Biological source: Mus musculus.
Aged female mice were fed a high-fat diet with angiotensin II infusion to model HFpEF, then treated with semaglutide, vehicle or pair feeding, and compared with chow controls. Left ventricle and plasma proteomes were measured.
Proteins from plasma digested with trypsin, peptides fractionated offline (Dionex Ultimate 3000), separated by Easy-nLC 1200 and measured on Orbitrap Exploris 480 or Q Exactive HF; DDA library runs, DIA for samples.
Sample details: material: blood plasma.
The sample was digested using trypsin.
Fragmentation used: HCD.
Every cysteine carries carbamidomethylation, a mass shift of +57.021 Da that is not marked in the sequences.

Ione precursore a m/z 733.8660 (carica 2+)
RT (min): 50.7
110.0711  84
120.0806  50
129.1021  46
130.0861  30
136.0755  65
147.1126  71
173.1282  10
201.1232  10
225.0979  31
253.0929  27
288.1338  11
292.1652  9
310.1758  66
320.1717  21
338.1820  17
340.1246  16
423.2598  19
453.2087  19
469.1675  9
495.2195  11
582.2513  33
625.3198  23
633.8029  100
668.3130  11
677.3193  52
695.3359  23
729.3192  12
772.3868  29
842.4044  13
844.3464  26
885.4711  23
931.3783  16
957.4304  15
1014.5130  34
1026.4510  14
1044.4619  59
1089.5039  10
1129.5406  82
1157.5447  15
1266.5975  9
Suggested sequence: ISHDELFSDIYK
Confidence: 90%
Other contenders: none
Modified residues: none; Monoisotopic mass: 1465.7089 Da; Bond coverage: 10 of 11; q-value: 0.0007; Protein: Translationally-controlled tumor protein (Tpt1, P63028); Position in protein: 8-19; Protein's organism: Mus musculus; Measured neutral mass: 1465.717 Da
Fragment annotation: 633.8029 [y10 2+], 110.0711 [imm. H], 1129.5406 [y9], 147.1126 [y1], 310.1758 [y2], 136.0755 [imm. Y], 1044.4619 [b9], 677.3193 [y11 2+], 120.0806 [imm. F], 129.1021 [y1-H2O], 1014.5130 [y8], 582.2513 [b5], 225.0979 [SH internal], 130.0861 [y1-NH3], 772.3868 [y6], 253.0929 [HD internal], 695.3359 [b6], 885.4711 [y7], 625.3198 [y5], 320.1717 [b3-H2O], 453.2087 [b4], 423.2598 [y3], 338.1820 [b3], 340.1246 [SHD internal], 1157.5447 [b10], 1026.4510 [b9-H2O], 842.4044 [b7], 668.3130 [y11-H2O 2+], 495.2195 [HDEL internal], 173.1282 [a2], 201.1232 [b2], 469.1675 [SHDE internal], 292.1652 [y2-H2O], 1266.5975 [y10]